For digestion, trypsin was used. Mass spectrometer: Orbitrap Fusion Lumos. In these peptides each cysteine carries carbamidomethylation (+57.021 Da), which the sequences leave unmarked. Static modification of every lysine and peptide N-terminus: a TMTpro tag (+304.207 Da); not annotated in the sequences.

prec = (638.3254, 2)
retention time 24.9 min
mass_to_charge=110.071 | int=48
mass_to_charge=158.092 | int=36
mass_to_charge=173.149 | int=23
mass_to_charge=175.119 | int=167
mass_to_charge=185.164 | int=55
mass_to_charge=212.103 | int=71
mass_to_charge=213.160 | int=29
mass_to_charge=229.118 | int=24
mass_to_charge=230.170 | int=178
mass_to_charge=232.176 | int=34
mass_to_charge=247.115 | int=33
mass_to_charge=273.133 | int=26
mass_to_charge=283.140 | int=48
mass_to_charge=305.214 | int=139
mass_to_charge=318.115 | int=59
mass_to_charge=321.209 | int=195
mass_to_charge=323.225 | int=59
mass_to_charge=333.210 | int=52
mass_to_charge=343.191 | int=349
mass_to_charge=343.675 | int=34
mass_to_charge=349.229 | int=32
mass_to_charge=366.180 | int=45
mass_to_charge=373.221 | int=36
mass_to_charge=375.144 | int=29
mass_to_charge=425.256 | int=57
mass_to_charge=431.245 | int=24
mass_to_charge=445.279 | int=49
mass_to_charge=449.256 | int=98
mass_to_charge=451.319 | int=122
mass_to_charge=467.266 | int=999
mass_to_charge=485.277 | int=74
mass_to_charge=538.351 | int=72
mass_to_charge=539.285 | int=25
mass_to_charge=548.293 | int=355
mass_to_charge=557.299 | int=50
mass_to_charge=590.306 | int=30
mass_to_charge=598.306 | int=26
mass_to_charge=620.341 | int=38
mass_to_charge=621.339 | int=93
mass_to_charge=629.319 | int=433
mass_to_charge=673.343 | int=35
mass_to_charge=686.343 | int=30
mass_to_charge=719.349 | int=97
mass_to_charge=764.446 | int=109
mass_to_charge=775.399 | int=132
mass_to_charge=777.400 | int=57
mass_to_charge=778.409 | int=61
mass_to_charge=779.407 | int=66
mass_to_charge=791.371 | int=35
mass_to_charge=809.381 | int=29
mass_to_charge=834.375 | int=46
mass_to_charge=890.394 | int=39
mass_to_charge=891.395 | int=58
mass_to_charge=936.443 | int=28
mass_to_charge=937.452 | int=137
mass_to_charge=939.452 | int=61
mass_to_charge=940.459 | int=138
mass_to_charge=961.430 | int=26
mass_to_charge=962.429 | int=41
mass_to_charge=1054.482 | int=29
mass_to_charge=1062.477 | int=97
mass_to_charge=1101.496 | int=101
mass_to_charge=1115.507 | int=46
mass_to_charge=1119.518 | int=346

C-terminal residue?
R (arginine).

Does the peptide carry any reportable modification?
No modifications to list.

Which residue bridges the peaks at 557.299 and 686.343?
The step is 129.044; glutamate (E) has residue mass 129.043 and matches it.

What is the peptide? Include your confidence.
HDEVVCGR
Assignment confidence: 99%

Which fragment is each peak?
629.319 -> prec-H2O(2+), 175.119 -> y1, 305.214 -> whole tag, 719.349 -> y6, 557.299 -> b2, 110.071 -> imm(H), 834.375 -> y7, 158.092 -> y1-NH3, 590.306 -> y5, 686.343 -> b3, 375.144 -> y3-NH3, 539.285 -> b2-H2O

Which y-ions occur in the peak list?
y1, y5, y6 and y7.

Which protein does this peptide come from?
Serine/threonine-protein kinase RIO3 (Riok3, Q9DBU3), residues 166 to 173.

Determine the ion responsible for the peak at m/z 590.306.
The annotation at m/z 590.306 is y5, which stands for the last 5 residues (VVCGR), charge 1+.